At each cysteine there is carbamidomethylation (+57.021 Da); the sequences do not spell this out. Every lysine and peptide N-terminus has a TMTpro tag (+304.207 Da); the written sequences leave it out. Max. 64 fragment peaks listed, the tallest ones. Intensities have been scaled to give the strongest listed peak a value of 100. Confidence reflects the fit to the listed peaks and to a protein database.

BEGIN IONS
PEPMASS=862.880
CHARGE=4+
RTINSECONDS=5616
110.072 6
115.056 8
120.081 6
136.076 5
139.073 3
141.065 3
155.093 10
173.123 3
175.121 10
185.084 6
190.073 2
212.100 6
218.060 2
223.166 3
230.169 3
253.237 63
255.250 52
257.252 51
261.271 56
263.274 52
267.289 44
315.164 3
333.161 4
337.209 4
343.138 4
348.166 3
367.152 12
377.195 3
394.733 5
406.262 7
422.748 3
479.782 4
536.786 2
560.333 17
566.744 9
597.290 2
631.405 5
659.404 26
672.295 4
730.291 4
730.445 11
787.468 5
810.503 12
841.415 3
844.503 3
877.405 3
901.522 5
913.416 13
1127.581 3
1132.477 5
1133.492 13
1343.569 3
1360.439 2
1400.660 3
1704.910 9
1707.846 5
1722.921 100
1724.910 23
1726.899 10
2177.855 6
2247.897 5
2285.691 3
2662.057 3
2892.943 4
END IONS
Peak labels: 175.121 is y1, 730.291 is y5, 1132.477 is y9, 566.744 is y9(2+), 1343.569 is y11, 672.295 is y11(2+), 2177.855 is y19, 2662.057 is y27, 406.262 is b1, 560.333 is b3, 659.404 is b4, 730.445 is b5, 787.468 is b6, 901.522 is b8, 110.072 is imm. H, 120.081 is imm. F
Peptide: TPGVAGGGGGGGAADDGGCGCLPNPGTFEECHR (fairly confident)
Chemical formula: C133[13C]7H215N43[15N]2O51S3
Intensity explained: 17%
Bonds covered: 11 of 32
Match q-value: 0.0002
Source protein: Translocase of outer mitochondrial membrane 40 (A0A8C2M1E3)
Position in protein: 55-87
Taxon: Cricetulus griseus

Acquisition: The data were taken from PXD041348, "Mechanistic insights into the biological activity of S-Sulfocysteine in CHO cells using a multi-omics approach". The sample comes from Cricetulus griseus. Protein digestion was performed with trypsin. The mass spectrometer was timsTOF Pro.